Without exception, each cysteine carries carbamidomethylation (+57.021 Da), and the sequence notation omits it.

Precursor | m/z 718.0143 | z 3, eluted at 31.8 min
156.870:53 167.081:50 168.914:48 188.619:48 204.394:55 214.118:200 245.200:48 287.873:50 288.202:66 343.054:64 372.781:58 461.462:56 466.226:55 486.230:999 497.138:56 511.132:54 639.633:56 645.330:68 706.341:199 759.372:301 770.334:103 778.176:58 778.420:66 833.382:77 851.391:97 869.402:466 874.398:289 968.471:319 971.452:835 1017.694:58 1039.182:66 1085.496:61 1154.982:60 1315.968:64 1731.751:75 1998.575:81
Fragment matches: int. VN 214.12, y2 288.20, y8(2+) 486.23, y5 645.33, b7 706.34, y6 759.37, b8-H2O 851.39, b8 869.40, y7 874.40, b9 968.47, y8 971.45, y9 1085.50
Putative IDs:
1. VPSGTTYYVVNPDNNENLR [0.99]
Modifications: none | Error: -1.0 ppm | Intensity explained: 73% | Precursor neutral mass: 2151.021 Da | Residues the ladder does not order: V1-Y7, N15-N17, L18-R19

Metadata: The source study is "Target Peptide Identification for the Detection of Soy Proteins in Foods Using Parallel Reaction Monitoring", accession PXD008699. This sample is of Glycine max origin. The sample: material: seed (soy ingredient); extract: Tris-HCl urea DTT PVPP buffer, tryptic digest. Digest: trypsin. Instrument = Q Exactive; fragmentation = HCD.